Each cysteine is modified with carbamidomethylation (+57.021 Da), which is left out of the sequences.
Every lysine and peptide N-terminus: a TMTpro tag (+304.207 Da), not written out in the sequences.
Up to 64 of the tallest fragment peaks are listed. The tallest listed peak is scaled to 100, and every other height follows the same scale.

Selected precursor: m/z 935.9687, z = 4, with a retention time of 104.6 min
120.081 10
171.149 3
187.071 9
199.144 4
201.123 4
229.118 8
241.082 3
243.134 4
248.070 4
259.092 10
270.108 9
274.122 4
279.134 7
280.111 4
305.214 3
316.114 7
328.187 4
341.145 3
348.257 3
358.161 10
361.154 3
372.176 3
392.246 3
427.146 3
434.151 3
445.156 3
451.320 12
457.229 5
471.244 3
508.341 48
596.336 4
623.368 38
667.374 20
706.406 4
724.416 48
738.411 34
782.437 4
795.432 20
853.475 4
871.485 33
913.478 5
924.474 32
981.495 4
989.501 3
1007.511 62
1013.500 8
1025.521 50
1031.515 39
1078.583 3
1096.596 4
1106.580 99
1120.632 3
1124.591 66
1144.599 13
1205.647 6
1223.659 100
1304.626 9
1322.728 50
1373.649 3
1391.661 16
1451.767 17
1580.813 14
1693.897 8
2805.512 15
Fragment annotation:
y1: 451.320
y2: 508.341
y3: 623.368
y4: 724.416
y5: 871.485
y6: 1031.515
y7: 1144.599
y8: 1304.626
y9: 1391.661
b1: 392.246
b3: 596.336
b4: 667.374
b5: 738.411
b6: 795.432
b7: 924.474
b8: 1025.521
b9: 1124.591
b10: 1223.659
b11: 1322.728
b12: 1451.767
b13: 1580.813
b14: 1693.897
y4-18: 706.406
y5-18: 853.475
y6-18: 1013.500
y9-18: 1373.649
b8-18: 1007.511
b9-18: 1106.580
b10-18: 1205.647
a9: 1096.596
int(VV-28): 171.149
int(GE): 187.071
int(VV): 199.144
int(TV): 201.123
int(VE): 229.118
int(EE-18): 241.082
int(EL): 243.134
int(SC): 248.070
int(EE): 259.092
int(CL): 274.122
int(EGE): 316.114
int(VVE): 328.187
int(VEE): 358.161
int(SCL): 361.154
int(EEL): 372.176
int(CLC): 434.151
int(EGEE): 445.156
int(VVEE): 457.229
int(VEEL): 471.244
F immonium: 120.081
whole tag: 305.214
Candidate: SFGAAGETVVVEELLEGEEVSCLCFTDGK
Confidence in the match: 99%
Other contenders: none
Mods: only the fixed ones
Monoisotopic mass: 3739.8458 Da
Error: -0.0 ppm
Intensity explained: 94%
Cleavages seen: 22 of 28
Protein: Trifunctional purine biosynthetic protein adenosine-3 (Gart, A6JLG8)
Residues whose order the peaks leave open: F2-G3, L15-V20

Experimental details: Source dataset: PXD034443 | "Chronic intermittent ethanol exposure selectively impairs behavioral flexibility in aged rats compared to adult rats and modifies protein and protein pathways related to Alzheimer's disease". The biological material was derived from Rattus norvegicus. Sample details: material: hippocampus; time: aged (70 weeks old at start); tmt mix: ethanol gavage and water gavage rats; fraction: 16. enzyme=trypsin. Acquisition was done on Q Exactive HF.